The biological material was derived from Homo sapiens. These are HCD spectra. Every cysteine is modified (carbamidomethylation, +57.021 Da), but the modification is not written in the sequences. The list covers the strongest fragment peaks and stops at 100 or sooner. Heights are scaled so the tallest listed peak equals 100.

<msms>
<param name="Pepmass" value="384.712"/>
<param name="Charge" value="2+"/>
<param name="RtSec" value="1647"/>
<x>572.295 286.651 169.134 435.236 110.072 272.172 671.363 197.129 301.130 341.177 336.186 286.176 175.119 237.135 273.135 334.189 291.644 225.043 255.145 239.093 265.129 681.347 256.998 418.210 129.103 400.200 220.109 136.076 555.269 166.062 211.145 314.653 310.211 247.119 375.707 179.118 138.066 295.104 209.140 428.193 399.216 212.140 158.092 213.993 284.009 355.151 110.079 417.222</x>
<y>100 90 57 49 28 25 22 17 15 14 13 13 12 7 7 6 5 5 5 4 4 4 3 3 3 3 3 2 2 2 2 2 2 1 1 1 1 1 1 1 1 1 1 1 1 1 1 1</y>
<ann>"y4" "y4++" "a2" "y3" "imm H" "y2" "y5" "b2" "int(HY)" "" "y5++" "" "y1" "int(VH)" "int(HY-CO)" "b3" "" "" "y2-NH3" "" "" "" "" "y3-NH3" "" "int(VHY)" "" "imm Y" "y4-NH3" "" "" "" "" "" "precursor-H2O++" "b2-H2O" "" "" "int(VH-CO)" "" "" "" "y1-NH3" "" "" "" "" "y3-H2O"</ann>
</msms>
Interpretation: PVHYPR
Estimated confidence: almost certain
Formula: C36H53N11O8
Theoretical neutral mass: 767.4079 Da
Matched intensity: 86%
Cleavages seen: 5 of 5
Measured neutral mass: 767.409 Da
Order not fixed by the main ion series: none